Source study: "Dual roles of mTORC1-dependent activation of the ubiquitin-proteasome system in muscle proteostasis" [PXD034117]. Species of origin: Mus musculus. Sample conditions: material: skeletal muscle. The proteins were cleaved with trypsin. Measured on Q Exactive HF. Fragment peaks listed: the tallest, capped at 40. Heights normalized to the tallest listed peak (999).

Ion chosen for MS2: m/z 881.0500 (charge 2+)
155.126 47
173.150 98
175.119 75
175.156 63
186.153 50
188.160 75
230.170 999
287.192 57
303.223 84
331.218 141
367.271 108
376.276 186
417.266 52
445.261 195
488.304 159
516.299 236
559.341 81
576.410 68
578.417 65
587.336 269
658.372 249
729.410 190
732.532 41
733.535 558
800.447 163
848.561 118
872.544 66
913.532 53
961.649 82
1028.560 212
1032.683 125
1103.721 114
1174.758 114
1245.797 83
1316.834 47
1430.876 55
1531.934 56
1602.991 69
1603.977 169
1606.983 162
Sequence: (+229.16)-VDDVAALDK(+229.16)K(+229.16) (probable)
Modifications: a TMT 6/10/11-plex tag on the N-terminus, a TMT 6/10/11-plex tag on K9 and a TMT 6/10/11-plex tag on K10 | Calculated mass: 1760.0652 Da | Mass error: +11.5 ppm | Bonds covered: 6 of 9 | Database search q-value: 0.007 | From protein: Glycogen phosphorylase, liver form (Pygl, Q9ET01) | Protein positions: 716-725 | Species: Mus musculus | Precursor neutral mass: 1760.085 Da | Order not fixed by the main ion series: V1-V4
What each peak is:
m/z 230.170: cleaved tag
m/z 376.276: y1
m/z 658.372: b4
m/z 729.410: b5
m/z 733.535: y2
m/z 800.447: b6
m/z 848.561: y3
m/z 872.544: precursor-NH3++
m/z 913.532: b7
m/z 961.649: y4
m/z 1028.560: b8
m/z 1032.683: y5
m/z 1103.721: y6